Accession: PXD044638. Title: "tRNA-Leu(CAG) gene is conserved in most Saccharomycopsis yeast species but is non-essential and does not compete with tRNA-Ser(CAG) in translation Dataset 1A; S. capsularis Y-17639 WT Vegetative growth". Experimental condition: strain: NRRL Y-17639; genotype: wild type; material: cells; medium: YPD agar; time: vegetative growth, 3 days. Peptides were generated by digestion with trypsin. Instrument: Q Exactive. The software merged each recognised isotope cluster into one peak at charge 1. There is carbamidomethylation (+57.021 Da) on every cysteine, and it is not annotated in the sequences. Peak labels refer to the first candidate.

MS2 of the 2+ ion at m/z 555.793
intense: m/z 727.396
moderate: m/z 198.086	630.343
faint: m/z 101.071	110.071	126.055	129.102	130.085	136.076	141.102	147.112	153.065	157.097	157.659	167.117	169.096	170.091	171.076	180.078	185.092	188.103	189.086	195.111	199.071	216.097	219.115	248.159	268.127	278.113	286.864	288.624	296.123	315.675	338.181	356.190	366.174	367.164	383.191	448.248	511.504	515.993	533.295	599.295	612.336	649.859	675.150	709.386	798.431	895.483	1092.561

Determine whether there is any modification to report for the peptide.
None to report.

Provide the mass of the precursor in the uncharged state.
Taking the proton mass 1.00728 off the m/z and then multiplying by 2 gives 1109.571 Da.

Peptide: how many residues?
It has 11 residues.

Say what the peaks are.
* 147.112 = y1 +K
* 248.159 = y2 +T
* 533.295 = y5 +PST
* 630.343 = y6 +P
* 315.675 = y6++
* 727.396 = y7 +P
* 798.431 = y8 +A
* 895.483 = y9 +P
* 448.248 = y9++
* 216.097 = b2 +QS
* 129.102 = y1-H2O
* 130.085 = y1-NH3
* 612.336 = y6-H2O
* 709.386 = y7-H2O
* 198.086 = b2-H2O
* 199.071 = b2-NH3
* 296.123 = b3-NH3
* 366.174 = b4-H2O
* 367.164 = b4-NH3
* 101.071 = a1
* 188.103 = a2
* 141.102 = int(PA-CO)
* 157.097 = int(SP-CO)
* 167.117 = int(PP-CO)
* 169.096 = int(PA)
* 171.076 = int(ST-H2O)
* 185.092 = int(SP)
* 189.086 = int(ST)
* 195.111 = int(PP)
* 383.191 = int(PPST)

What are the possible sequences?
* QSPAPPPSTTK, probability 0.99

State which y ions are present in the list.
y1, y2, y5, y6, y7, y8 and y9.